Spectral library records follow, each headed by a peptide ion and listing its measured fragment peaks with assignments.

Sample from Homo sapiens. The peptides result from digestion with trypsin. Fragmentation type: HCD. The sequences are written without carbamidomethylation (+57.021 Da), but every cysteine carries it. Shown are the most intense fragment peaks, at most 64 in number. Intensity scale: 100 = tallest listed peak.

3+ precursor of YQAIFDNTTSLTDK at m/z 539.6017
-----
- (101.072 16) immonium Q
- (102.056 24)
- (104.054 6)
- (110.072 15)
- (119.050 16)
- (120.081 80) immonium F
- (123.081 20)
- (129.103 36) y1-H2O+
- (130.087 32) y1-NH3+
- (136.076 100) immonium Y
- (147.113 58) y1+
- (155.082 7)
- (157.134 30) AI-CO internal
- (159.077 21)
- (169.134 12)
- (171.993 13)
- (173.129 12) SL-CO internal
- (181.061 6)
- (181.098 32)
- (185.129 18) AI internal
- (185.165 7)
- (187.072 21)
- (187.145 6) LT-CO internal
- (190.004 7)
- (197.129 16) LT-H2O internal
- (201.088 7)
- (201.124 23) SL internal
- (215.140 25) LT internal
- (229.119 6)
- (241.082 7)
- (243.135 25)
- (244.165 9)
- (260.197 7)
- (262.088 10)
- (262.141 18) y2+
- (263.103 6) FD internal
- (268.048 15)
- (289.027 18)
- (290.080 18)
- (292.131 45) b2+
- (300.063 7)
- (301.059 11)
- (363.162 33)
- (376.186 6) IFD internal
- (397.210 11)
- (403.169 6)
- (417.725 24)
- (449.281 12)
- (457.251 7)
- (476.264 16)
- (528.305 6)
- (563.305 36) y5+
- (592.295 6)
- (605.321 15)
- (611.323 21)
- (611.818 6)
- (664.355 30) y6+
- (675.347 6)
- (740.365 6)
- (765.405 11) y7+
- (788.434 6)
- (791.427 14)
- (861.429 7) y8-H2O+
- (1123.521 6)
-----
Confidence: 99%

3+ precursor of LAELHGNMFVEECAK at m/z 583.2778
-----
- (110.072 41) immonium H
- (120.081 100) immonium F
- (129.103 21) y1-H2O+
- (130.087 10) y1-NH3+
- (133.043 10) immonium C(cam)
- (136.076 45)
- (143.118 9)
- (147.113 24) y1+
- (157.134 30) a2+
- (174.092 7)
- (175.119 30)
- (185.129 23) b2+
- (201.124 7) y2-NH3+
- (202.087 7)
- (218.151 15) y2+
- (219.113 34)
- (219.148 10)
- (229.119 8) VE internal
- (232.141 10)
- (247.108 13)
- (255.020 8)
- (256.004 9)
- (265.118 16)
- (271.178 12)
- (274.014 13)
- (283.112 59)
- (284.010 23)
- (293.115 10)
- (297.029 11)
- (311.106 17)
- (315.041 60)
- (378.181 32) y3+
- (379.214 15)
- (401.111 8)
- (450.247 40)
- (451.243 12)
- (455.969 7)
- (471.990 23)
- (479.970 7)
- (489.213 11) y4-H2O+
- (496.995 24)
- (507.224 31) y4+
- (507.976 9)
- (564.311 6) b5+
- (565.277 9)
- (587.307 37)
- (618.254 17) y5-H2O+
- (636.267 82) y5+
- (638.262 7)
- (682.300 7)
- (732.412 11)
- (734.375 31)
- (735.341 83) y6+
- (737.334 9)
- (753.332 10)
- (763.381 11)
- (845.405 8)
- (862.436 35)
- (866.419 40) b8+
- (882.403 23) y7+
- (883.394 8)
- (1013.479 18) b9+
- (1018.524 8)
- (1184.510 17) y10+
-----
Confidence: 99%